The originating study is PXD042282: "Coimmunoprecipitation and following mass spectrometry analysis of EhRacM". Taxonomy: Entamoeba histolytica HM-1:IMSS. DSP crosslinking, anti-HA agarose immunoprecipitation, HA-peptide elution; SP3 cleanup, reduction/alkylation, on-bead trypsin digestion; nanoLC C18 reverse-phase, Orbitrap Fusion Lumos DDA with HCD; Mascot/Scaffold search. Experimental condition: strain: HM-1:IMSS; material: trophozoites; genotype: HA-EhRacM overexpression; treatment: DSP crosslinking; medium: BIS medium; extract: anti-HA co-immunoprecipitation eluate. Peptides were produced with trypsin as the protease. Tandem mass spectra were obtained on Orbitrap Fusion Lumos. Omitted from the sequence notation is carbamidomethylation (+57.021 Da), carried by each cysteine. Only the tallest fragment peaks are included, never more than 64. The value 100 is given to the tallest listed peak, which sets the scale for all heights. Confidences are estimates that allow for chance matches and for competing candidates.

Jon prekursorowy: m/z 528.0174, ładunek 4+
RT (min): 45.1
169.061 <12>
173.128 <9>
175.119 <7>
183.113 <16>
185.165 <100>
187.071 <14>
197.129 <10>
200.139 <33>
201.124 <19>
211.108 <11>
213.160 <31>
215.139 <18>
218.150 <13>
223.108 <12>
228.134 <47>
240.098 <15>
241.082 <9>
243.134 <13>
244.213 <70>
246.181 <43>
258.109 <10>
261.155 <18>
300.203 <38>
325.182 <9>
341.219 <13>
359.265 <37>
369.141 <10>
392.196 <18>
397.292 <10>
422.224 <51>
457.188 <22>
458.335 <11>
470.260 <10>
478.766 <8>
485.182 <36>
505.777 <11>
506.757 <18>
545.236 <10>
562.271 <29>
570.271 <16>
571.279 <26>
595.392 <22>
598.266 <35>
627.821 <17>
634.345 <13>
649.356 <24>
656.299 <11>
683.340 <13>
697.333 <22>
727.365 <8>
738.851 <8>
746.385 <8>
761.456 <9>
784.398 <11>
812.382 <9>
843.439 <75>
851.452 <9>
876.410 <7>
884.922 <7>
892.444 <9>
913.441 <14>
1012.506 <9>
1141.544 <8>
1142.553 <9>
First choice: INIEQEQIEVEKEHENK
Estimated confidence: confident, 99%
PTMs: none | Chemical formula: C89H145N25O34 | Mass error: +0.9 ppm | Explained intensity: 25% | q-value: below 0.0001 | Organism: Entamoeba histolytica
Identified fragments:
ion	m/z
b2	228.134
a2	200.139
y9-H2O++	562.271
y9++	571.279
y2	261.155
y8++	506.757
y10++	627.821
y7	913.441
y11-NH3++	683.340
b3	341.219
b2-NH3	211.108
y6	784.398
y5	656.299
b4	470.260
y8	1012.506
y9 isotope	1142.553
b6	727.365
y9	1141.544
y14-NH3++	876.410
y14++	884.922